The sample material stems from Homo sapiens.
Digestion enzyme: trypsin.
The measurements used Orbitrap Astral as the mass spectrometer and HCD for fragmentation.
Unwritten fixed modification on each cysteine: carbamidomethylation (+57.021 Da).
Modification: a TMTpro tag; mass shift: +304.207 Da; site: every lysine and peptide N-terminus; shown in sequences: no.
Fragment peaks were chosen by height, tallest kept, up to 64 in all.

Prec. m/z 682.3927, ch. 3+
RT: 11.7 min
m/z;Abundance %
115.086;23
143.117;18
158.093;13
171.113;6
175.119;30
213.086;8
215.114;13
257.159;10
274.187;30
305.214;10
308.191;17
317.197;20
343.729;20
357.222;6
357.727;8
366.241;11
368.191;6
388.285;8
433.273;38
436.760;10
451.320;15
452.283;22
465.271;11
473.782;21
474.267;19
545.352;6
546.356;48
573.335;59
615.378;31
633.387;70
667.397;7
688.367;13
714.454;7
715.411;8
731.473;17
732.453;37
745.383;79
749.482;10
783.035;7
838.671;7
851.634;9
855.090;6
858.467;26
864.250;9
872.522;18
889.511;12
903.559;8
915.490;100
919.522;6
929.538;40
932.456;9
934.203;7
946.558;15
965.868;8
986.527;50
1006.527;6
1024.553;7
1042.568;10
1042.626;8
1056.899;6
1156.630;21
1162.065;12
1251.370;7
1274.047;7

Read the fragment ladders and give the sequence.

Given a precursor m/z of 682.3927 and a charge of 3+, the neutral mass equals 2044.156 Da.

y series read C-terminus first; origin at water plus a proton (19.018):
y1 175.119: +156.101 = R
y2 274.187: +99.068 = V
y4 474.267: +200.080 = a gap (could be A + E, in either order)
y5 573.335: +99.068 = V
y6 688.367: +115.032 = D
y7 745.383: +57.016 = G
y8 858.467: +113.084 = L/I
y9 915.490: +57.023 = G
y10 986.527: +71.037 = A
y12 1156.630: +170.103 = a gap (could be A + V, or G + L/I, in either order)
MH+ - last y ion: 888.53 = residues left unassigned

Here is the b series, read from the N-terminus and starting from a proton (1.007):
b1 433.273: +432.266 = Q with the terminal +304.21
b2 546.356: +113.083 = L/I
b3 633.387: +87.031 = S
b4 732.453: +99.066 = V
b6 946.558: +214.105 = a gap (could be D + V, in either order)

Joining the ladders at b 732.453 and y 1156.630: 157.09 = R(+0.98)
Joining the ladders at b 946.558 and y 1156.630: 57.02 = G
Joining the ladders at b 946.558 and y 986.527: 113.09 = L/I

So far the sequence reads QLSVR[Deamidated]GLAGLGDV[gap 200.080]VR, with masses in place of the unread parts. L is written for L/I.

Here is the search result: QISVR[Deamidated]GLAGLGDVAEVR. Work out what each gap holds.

The gap of 200.080 is AE, calculated 200.080.
Whole peptide: calculated 2044.160 Da, measured 2044.156.

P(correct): 0.90
Explained peaks: 915.49 -> y9, 745.38 -> y7, 633.39 -> b3, 573.34 -> y5, 986.53 -> y10, 546.36 -> b2, 929.54 -> b6-NH3, 433.27 -> b1, 732.45 -> b4, 615.38 -> b3-H2O, 175.12 -> y1, 274.19 -> y2, 858.47 -> y8, 1156.63 -> y12, 473.78 -> b6 2+, 474.27 -> y4, 872.52 -> b5-NH3, 143.12 -> internal GL-CO, 946.56 -> b6, 688.37 -> y6, 158.09 -> y1-NH3, 215.11 -> internal R[Deamidated]G, 465.27 -> b6-NH3 2+, 436.76 -> b5-NH3 2+, 257.16 -> y2-NH3, 305.21 -> tag ion, 1042.63 -> b7-NH3, 171.11 -> internal GL